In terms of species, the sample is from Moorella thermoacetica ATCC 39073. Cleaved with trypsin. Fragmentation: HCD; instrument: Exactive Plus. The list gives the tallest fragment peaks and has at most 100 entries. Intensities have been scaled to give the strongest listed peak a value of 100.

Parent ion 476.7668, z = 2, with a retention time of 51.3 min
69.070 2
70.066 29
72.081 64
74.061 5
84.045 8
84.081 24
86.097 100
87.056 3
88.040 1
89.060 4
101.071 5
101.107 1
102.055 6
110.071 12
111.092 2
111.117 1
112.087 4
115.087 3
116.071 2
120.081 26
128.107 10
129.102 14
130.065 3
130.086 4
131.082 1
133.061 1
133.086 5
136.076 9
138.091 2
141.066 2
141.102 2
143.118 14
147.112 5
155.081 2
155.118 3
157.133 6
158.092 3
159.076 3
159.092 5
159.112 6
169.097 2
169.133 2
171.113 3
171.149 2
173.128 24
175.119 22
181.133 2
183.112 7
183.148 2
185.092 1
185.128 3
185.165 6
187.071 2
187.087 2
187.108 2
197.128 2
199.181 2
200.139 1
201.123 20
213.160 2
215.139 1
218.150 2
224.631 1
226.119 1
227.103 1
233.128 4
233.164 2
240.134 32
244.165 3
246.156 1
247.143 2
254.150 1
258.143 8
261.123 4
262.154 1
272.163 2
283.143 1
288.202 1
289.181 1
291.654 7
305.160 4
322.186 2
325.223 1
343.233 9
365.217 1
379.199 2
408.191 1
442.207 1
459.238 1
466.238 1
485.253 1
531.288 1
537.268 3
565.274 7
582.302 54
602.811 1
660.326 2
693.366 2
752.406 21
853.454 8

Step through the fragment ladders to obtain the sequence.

For the precursor at m/z 476.7668 in charge state 2+, the neutral mass is 951.519 Da.

y ions in order from the C-terminus, measured from water plus a proton (19.018):
y1 175.119: +156.101 = R
y2 322.186: +147.067 = F
y3 485.253: +163.067 = Y
y4 582.302: +97.049 = P
y6 752.406: +170.104 = a gap consistent with A + V, or G + L/I
y7 853.454: +101.048 = T
Going from the last y ion to the whole peptide (MH+): 99.07 = V

The b-ion series, read from the N-terminus, with a start of 1.007 (one proton):
b2 201.123: +200.116 = a gap consistent with L/I + S, or T + V
b3 258.143: +57.020 = G

Across the two ladders, b 258.143 to the complement of y 582.302: 113.09 = L/I

The peptide VTGIPYFR is the match, with a theoretical mass of 951.518 Da. The ladders do not distinguish L from I.

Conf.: 99%
Assignments:
70.066 → P immonium
72.081 → V immonium
74.061 → T immonium
86.097 → L/I immonium
112.087 → R-NH3 immonium
120.081 → F immonium
131.082 → internal TG-CO
136.076 → Y immonium
141.066 → internal TG-H2O
143.118 → internal GI-CO
158.092 → y1-NH3
159.076 → internal TG
171.113 → internal GI
173.128 → a2
175.119 → y1
183.112 → b2-H2O
201.123 → b2
233.128 → internal PY-CO
240.134 → b3-H2O
258.143 → b3
261.123 → internal PY
283.143 → y4-NH3++
291.654 → y4++
305.160 → y2-NH3
322.186 → y2
408.191 → internal PYF
485.253 → y3
565.274 → y4-NH3
582.302 → y4
752.406 → y6
853.454 → y7